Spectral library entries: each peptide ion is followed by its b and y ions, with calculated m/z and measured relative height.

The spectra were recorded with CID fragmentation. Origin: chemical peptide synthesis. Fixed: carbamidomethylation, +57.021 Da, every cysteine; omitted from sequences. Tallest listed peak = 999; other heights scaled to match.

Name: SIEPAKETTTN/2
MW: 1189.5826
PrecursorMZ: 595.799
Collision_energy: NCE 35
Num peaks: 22
201.123 220 b2
234.108 50 y2
330.166 420 b3
335.156 50 y3
382.693 50 y7^2+
427.219 30 b4
431.219 120 y8^2+
436.204 30 y4
479.248 20 b9^2+
495.741 310 y9^2+
498.256 80 b5
529.772 160 b10^2+
552.283 40 y10^2+
565.246 140 y5
626.351 40 b6
693.341 50 y6
755.393 40 b7
856.441 90 b8
861.431 999 y8
957.489 140 b9
990.474 260 y9
1058.536 60 b10

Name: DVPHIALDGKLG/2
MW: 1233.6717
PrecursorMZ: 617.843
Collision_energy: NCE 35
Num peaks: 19
374.240 70 y4
449.214 20 b4
462.269 40 y9^2+
489.267 30 y5
510.795 999 y10^2+
523.785 60 b10^2+
560.330 100 y11^2+
562.298 70 b5
580.327 260 b11^2+
602.351 30 y6
633.336 30 b6
673.388 100 y7
746.420 40 b7
786.472 60 y8
861.446 110 b8
918.468 30 b9
923.531 20 y9
1020.584 70 y10
1046.563 60 b10

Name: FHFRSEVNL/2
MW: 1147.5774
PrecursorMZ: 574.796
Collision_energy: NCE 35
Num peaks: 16
246.145 90 y2
285.135 440 b2
345.213 30 y3
402.693 50 b6^2+
432.203 80 b3
452.227 150 b7^2+
501.262 310 y8^2+
509.249 999 b8^2+
561.288 20 y5
588.304 50 b4
675.336 10 b5
717.389 90 y6
804.379 120 b6
864.457 639 y7
903.447 390 b7
1017.490 30 b8

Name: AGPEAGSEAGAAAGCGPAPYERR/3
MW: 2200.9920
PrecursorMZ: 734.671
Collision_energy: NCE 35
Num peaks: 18
355.161 32 b4
426.198 81 b5
483.220 16 b6
570.252 16 b7
581.775 16 y10^2+
617.293 16 y11^2+
652.812 48 y12^2+
688.330 32 y13^2+
699.294 32 b8
716.841 242 y14^2+
752.360 145 y15^2+
770.332 16 b9
816.881 97 y16^2+
860.397 193 y17^2+
888.908 999 y18^2+
924.426 419 y19^2+
988.948 64 y20^2+
1037.474 32 y21^2+